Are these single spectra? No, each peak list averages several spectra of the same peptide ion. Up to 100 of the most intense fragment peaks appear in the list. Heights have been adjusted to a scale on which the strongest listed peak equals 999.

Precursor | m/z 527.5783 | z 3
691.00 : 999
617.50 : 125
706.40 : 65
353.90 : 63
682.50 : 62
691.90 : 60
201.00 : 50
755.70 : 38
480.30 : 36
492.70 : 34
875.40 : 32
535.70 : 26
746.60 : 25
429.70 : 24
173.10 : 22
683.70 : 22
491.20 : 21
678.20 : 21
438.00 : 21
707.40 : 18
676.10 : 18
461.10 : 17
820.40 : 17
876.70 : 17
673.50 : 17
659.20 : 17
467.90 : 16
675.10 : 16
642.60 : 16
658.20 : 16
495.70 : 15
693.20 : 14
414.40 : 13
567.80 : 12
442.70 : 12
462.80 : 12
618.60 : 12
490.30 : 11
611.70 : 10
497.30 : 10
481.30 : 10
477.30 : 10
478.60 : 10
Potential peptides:
1. AEFYHLNPEWM[Oxidation]K, probability 99%
Elemental formula: C74H101N17O20S | Theoretical neutral mass: 1579.7130 Da | Matched intensity: 70% | Bond coverage: 6 of 11 | From protein: Putative leucine--tRNA ligase, cytoplasmic (lrs1, Q10490) | Location: 438-449 | Order not fixed by the main ion series: A1-E2, H5-L6, P8-E9, W10-K12
Identified fragments:
480.30 → y3
706.40 → y5
353.90 → y5^2
820.40 → y6
535.70 → y8^2
617.50 → y9^2
691.00 → y10^2
201.00 → b2
875.40 → b7
173.10 → a2
481.30 → y3 13C
707.40 → y5 13C

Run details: The sample was obtained from Schizosaccharomyces pombe. Frag. method: CID. Fragments were measured at unit resolution, so match them within 0.5 m/z.